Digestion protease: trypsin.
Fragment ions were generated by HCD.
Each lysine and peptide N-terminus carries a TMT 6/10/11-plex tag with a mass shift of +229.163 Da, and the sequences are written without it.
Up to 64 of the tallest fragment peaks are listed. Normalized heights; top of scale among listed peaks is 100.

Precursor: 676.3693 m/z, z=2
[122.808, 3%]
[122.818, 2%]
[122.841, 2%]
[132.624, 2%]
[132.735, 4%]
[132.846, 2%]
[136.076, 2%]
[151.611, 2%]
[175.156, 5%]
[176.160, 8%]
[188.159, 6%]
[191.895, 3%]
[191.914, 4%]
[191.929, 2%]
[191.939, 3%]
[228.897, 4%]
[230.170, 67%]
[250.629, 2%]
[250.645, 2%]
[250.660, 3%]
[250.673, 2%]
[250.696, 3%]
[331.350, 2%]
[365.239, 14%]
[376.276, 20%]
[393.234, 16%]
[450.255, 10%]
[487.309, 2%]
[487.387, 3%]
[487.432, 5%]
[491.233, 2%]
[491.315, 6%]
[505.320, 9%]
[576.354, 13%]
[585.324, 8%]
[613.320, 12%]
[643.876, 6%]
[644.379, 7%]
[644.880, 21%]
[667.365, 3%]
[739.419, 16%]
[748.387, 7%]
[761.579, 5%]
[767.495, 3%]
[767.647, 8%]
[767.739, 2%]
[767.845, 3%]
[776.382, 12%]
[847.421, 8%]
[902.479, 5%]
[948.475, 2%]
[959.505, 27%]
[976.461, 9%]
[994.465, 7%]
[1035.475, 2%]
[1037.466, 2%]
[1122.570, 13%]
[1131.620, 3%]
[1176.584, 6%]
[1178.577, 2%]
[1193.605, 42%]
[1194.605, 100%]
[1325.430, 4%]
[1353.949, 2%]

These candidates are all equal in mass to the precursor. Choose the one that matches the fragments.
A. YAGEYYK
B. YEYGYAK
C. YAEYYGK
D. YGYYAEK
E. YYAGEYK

Answer: D (YGYYAEK). Totals of matched b and y ions: 4 for A, 4 for B, 4 for C, 12 for D and 4 for E.

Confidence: 99%
Marked peaks: 376.28 = y1+, 505.32 = y2+, 576.35 = y3+, 739.42 = y4+, 902.48 = y5+, 959.51 = y6+, 393.23 = b1+, 450.26 = b2+, 613.32 = b3+, 776.38 = b4+, 847.42 = b5+, 976.46 = b6+, 487.31 = y2-H2O+, 365.24 = a1+, 585.32 = a3+, 748.39 = a4+, 667.37 = precursor-H2O++, 136.08 = Y immonium, 230.17 = tag ion